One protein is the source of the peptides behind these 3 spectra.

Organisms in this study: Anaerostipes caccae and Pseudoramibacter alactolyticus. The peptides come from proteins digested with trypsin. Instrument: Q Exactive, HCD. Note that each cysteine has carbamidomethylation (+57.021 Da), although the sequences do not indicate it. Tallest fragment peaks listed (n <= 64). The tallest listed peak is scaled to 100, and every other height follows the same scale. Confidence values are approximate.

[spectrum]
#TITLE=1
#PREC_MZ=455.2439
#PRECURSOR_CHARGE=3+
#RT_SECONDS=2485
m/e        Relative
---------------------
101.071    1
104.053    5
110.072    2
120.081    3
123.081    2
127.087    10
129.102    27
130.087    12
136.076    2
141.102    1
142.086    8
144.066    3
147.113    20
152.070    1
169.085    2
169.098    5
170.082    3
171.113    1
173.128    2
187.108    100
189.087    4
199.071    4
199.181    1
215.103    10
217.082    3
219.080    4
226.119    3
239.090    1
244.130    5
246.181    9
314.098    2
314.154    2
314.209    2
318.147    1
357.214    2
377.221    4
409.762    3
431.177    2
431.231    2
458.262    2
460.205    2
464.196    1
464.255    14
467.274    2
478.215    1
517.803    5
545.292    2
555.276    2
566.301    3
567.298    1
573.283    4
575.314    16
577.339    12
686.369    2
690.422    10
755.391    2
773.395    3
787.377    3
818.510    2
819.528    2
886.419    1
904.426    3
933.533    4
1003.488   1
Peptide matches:
1. DVDTDKILSMVK [99%]
Assigned peaks:
147.113: y1+
246.181: y2+
377.221: y3+
464.255: y4+
577.339: y5+
690.422: y6+
818.510: y7+
409.762: y7++
933.533: y8+
467.274: y8++
517.803: y9++
575.314: y10++
215.103: b2+
431.177: b4+
787.377: b7+
129.102: y1-H2O+
130.087: y1-NH3+
458.262: y8-H2O++
566.301: y10-H2O++
187.108: a2+
189.087: int DT-CO
199.071: int DT-H2O
217.082: int DT
219.080: int SM
244.130: int DK
314.209: int ILS
318.147: int SMV
357.214: int DKI
431.231: int LSMV
460.205: int DTDK
104.053: immonium M

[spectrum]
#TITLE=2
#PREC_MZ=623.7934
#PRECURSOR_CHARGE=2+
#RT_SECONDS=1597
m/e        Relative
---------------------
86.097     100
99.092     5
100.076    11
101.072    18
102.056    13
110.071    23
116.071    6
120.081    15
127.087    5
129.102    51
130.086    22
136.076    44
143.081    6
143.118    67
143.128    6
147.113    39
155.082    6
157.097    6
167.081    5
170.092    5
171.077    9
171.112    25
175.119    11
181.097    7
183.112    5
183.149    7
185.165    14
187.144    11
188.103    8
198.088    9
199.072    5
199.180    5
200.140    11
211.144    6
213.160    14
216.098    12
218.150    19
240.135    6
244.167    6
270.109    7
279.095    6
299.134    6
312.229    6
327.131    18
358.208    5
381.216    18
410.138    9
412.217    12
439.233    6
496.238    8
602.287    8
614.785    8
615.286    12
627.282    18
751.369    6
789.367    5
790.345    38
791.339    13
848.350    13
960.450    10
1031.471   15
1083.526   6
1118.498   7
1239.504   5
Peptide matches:
1. QSAGIYMDYAK [99%]
Assigned peaks:
147.113: y1+
218.150: y2+
381.216: y3+
496.238: y4+
627.282: y5+
790.345: y6+
960.450: y8+
216.098: b2+
129.102: y1-H2O+
130.086: y1-NH3+
200.140: y2-H2O+
198.088: b2-H2O+
199.072: b2-NH3+
270.109: b3-NH3+
327.131: b4-NH3+
439.233: b5-H2O+
101.072: a1+
188.103: a2+
614.785: precursor-H2O++
143.118: int GI-CO
171.112: int GI
279.095: int DY
410.138: int YMD
86.097: immonium L/I
136.076: immonium Y

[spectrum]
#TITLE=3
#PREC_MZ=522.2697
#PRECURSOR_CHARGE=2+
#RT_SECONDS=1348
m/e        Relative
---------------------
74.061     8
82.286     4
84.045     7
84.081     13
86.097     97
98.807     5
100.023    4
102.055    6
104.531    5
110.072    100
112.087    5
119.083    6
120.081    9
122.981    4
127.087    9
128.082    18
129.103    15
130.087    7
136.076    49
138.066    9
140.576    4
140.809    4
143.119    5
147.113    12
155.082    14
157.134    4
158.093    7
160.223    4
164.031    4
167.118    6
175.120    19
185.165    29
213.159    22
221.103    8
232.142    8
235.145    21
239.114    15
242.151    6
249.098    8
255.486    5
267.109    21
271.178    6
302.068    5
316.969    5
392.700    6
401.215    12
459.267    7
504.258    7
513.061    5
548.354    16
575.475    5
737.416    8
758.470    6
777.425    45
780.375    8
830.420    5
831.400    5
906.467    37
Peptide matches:
1. HEGGDFLLR [98%]
Assigned peaks:
175.120: y1+
548.354: y4+
777.425: y7+
906.467: y8+
267.109: b2+
158.093: y1-NH3+
271.178: y2-NH3+
249.098: b2-H2O+
239.114: a2+
84.045: immonium E-H2O
86.097: immonium L/I
102.055: immonium E
110.072: immonium H
112.087: immonium R-NH3
120.081: immonium F

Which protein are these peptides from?
Glutamate--tRNA ligase (gltX, B0MJ99, Anaerostipes caccae).

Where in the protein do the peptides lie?
HEGGDFLLR (18-26), QSAGIYMDYAK (73-83), DVDTDKILSMVK (335-346).

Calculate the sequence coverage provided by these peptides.
The sequence coverage is 32 of 471 residues, equal to 7%.